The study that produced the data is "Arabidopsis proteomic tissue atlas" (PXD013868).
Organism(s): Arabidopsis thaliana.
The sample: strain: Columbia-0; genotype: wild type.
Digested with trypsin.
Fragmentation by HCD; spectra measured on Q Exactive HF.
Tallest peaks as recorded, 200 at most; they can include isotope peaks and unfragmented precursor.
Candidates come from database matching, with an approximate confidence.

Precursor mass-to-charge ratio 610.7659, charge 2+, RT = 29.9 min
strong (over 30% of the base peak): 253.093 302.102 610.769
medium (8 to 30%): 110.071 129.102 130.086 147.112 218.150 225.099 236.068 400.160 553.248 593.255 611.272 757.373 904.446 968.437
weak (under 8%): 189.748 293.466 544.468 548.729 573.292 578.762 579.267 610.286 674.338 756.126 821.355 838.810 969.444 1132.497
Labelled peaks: 147.112 = y1 | 218.150 = y2 | 573.292 = y5 | 674.338 = y6 | 968.437 = y8 | 553.248 = y9++ | 253.093 = b2 | 400.160 = b3 | 129.102 = y1-H2O | 130.086 = y1-NH3 | 757.373 = y7-CH4SO | 225.099 = a2 | 578.762 = precursor-CH4SO++ | 610.769 = precursor++ | 110.071 = imm. H | 579.267 = precursor-CH4SO++ iso1 | 611.272 = precursor++ iso1 | 969.444 = y8 iso1
Shortlist:
#1 DHFM[Oxidation]TPEEAK [almost certain]
Chemical formula: C52H77N13O19S; Calculated mass: 1219.5179 Da; Error: -0.6 ppm; Matched intensity: 75%; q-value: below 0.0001; Neutral mass: 1219.517 Da